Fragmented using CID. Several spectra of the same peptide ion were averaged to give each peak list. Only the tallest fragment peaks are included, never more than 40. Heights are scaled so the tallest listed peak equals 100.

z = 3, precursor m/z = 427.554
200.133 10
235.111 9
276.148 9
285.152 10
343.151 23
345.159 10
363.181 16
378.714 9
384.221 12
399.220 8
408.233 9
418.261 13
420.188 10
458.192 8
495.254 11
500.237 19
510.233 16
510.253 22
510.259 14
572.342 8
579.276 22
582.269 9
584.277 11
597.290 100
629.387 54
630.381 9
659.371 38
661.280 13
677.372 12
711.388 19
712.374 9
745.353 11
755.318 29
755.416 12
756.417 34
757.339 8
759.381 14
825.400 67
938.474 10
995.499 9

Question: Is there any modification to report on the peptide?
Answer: No.

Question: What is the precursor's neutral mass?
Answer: 1279.640 Da, found by subtracting 1.00728 from the m/z and multiplying the difference by 3.

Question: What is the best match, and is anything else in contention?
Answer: LDGGLDIPHSEK (0.99)

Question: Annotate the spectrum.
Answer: 276.148: y2 +EK; 363.181: y3 +S; 500.237: y4 +H; 597.290: y5 +P; 825.400: y7 +DI; 938.474: y8 +L; 995.499: y9 +G; 584.277: y11^2 +DG; 343.151: b4; 579.276: y5-H2O; 399.220: GLDI internal